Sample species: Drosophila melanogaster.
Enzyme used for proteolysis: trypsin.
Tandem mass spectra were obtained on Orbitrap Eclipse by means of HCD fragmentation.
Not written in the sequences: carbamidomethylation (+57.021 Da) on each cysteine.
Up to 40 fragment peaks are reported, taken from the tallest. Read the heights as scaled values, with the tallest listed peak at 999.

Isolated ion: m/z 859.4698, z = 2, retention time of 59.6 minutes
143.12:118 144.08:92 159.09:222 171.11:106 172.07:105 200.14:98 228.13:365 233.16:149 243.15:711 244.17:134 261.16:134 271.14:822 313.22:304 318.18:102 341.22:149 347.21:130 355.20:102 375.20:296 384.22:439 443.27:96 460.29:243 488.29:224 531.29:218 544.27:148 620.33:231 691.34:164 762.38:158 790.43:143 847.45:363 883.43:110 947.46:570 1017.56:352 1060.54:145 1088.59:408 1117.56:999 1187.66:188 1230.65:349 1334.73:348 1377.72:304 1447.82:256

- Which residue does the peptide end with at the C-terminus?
  The residue is lysine (K).

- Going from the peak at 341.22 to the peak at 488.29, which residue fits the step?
  The difference is 147.07, which corresponds to phenylalanine (F), residue mass 147.07.

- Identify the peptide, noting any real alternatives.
  IGGIFIGIGQAFGDQPK
Confidence in the match: near certain

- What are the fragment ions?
  143.12 [a2], 171.11 [b2], 200.14 [a3], 228.13 [b3], 244.17 [y2], 313.22 [a4], 318.18 [internal GIF], 341.22 [b4], 355.20 [y3-NH3], 375.20 [internal GGIF], 460.29 [a5], 488.29 [b5], 544.27 [y5], 691.34 [y6], 762.38 [y7], 947.46 [y9], 1060.54 [y10], 1117.56 [y11], 1230.65 [y12], 1377.72 [y13]

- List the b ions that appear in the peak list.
  b2, b3, b4 and b5.

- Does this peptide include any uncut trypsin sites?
  No.

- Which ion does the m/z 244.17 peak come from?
  m/z 244.17 represents y2, namely the last 2 residues (PK), charge 1+.

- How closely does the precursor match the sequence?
  By calculation the m/z is 859.4672, which means an error of +3.0 ppm.